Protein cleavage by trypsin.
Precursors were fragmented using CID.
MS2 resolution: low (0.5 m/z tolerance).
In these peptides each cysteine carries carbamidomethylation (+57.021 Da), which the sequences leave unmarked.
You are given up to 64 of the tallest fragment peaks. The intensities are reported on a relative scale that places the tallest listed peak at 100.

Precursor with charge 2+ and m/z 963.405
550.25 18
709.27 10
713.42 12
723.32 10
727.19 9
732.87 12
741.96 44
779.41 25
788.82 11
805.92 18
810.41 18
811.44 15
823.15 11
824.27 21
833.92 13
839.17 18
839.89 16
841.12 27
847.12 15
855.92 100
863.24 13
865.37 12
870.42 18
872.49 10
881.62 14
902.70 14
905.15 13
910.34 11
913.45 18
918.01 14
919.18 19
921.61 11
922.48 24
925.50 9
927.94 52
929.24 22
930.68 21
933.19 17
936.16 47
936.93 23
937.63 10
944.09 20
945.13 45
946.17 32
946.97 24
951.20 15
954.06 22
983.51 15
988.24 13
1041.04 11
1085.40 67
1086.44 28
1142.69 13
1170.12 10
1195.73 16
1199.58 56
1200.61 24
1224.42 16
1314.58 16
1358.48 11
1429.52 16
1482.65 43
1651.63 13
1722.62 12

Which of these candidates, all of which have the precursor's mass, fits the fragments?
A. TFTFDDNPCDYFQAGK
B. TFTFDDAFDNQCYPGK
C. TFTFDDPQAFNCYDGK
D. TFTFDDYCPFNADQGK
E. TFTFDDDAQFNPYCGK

Candidate A. For the b and y ions, the match counts are 13 for A, 8 for B, 9 for C, 8 for D and 9 for E.

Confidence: 0.99
Annotated peaks:
550.25 → y5
713.42 → y6 +Y
988.24 → y8 +CD
1085.40 → y9 +P
1199.58 → y10 +N
1314.58 → y11 +D
1429.52 → y12 +D
788.82 → y13^2+ +F
727.19 → b6
841.12 → b7 +N
1651.63 → b13
1722.62 → b14 +A
810.41 → y7-H2O
709.27 → b6-H2O
823.15 → b7-H2O
824.27 → b7-NH3
1358.48 → b11-H2O
1086.44 → y9 isotope
1200.61 → y10 isotope